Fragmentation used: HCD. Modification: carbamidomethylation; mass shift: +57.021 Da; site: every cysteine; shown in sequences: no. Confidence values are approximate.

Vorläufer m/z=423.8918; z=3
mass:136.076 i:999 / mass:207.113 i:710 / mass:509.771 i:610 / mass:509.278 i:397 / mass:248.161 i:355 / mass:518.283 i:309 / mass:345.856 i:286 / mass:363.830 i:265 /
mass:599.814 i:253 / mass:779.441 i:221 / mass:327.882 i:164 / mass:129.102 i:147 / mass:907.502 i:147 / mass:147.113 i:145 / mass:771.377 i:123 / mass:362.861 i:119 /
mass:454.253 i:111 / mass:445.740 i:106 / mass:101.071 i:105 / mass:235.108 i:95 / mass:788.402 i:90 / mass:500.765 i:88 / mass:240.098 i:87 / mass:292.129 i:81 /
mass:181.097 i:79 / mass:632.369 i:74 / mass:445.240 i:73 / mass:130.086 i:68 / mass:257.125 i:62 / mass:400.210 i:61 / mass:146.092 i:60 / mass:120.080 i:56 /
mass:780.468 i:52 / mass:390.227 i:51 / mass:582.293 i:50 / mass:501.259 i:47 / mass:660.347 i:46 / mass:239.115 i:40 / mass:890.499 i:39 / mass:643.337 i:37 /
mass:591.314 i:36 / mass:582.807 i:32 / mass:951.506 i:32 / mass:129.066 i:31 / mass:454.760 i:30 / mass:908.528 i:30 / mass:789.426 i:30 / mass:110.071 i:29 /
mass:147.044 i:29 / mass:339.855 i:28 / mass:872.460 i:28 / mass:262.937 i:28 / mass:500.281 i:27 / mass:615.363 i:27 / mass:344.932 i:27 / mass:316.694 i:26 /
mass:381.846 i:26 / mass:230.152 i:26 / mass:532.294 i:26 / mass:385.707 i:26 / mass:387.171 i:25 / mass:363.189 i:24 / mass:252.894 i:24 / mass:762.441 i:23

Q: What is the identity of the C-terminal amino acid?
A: Lysine (K)

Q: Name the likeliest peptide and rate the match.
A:
1) AYQQFLRDTK - 99%

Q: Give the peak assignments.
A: 101.07 is imm. Q, 120.08 is imm. F, 129.10 is y(1)-18, 130.09 is y(1)-17, 136.08 is imm. Y, 147.11 is y(1), 207.11 is a(2), 230.15 is y(2)-18, 235.11 is b(2), 248.16 is y(2), 257.13 is int QQ, 292.13 is int YQ, 316.69 is y(5)^2+, 345.86 is y(8)^3+, 363.19 is y(3), 390.23 is y(6)^2+, 400.21 is y(9)^3+, 445.24 is b(7)-18^2+, 445.74 is y(7)-17^2+, 454.25 is y(7)^2+, 509.28 is y(8)-18^2+, 509.77 is y(8)-17^2+, 518.28 is y(8)^2+, 599.81 is y(9)^2+, 632.37 is y(5), 779.44 is y(6), 907.50 is y(7)